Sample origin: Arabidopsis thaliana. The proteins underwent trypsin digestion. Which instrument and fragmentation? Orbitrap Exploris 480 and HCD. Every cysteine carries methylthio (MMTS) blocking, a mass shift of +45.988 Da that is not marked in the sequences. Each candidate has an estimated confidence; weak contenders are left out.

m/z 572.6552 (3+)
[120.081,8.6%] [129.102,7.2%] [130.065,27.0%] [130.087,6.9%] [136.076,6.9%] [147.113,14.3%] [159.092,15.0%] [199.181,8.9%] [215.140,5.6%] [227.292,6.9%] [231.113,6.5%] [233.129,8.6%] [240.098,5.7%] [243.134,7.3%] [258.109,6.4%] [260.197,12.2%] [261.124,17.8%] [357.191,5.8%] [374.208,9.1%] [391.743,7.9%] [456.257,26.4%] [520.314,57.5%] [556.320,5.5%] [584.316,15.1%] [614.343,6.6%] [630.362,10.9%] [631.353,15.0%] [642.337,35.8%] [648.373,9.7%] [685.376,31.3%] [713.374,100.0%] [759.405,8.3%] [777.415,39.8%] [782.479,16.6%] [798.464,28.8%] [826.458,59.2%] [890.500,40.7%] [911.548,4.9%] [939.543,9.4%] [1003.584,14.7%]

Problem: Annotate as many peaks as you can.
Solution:
* 147.113 = y1
* 260.197 = y2
* 520.314 = y4
* 648.373 = y5
* 777.415 = y6
* 890.500 = y7
* 1003.584 = y8
* 456.257 = b4
* 642.337 = b5
* 713.374 = b6
* 357.191 = b6^2+
* 826.458 = b7
* 939.543 = b8
* 129.102 = y1-H2O
* 130.087 = y1-NH3
* 631.353 = y5-NH3
* 759.405 = y6-H2O
* 614.343 = a5
* 685.376 = a6
* 798.464 = a7
* 911.548 = a8
* 215.140 = internal LE-CO
* 233.129 = internal PY-CO
* 240.098 = internal EQ-H2O
* 243.134 = internal LE
* 258.109 = internal EQ
* 261.124 = internal PY
* 374.208 = internal PYI
* 136.076 = imm Y
* 159.092 = imm W

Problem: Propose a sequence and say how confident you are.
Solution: {"RLGEWALLEQPYIK": "confident, 99%"}

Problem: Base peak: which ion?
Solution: Ion: b6. m/z: 713.374. Corresponds to the first 6 residues (RLGEWA), charge 1+.

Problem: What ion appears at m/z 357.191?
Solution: Identity of m/z 357.191: b6^2+ - the first 6 residues (RLGEWA), charge 2+.

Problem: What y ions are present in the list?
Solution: y1, y2, y4, y5, y6, y7 and y8.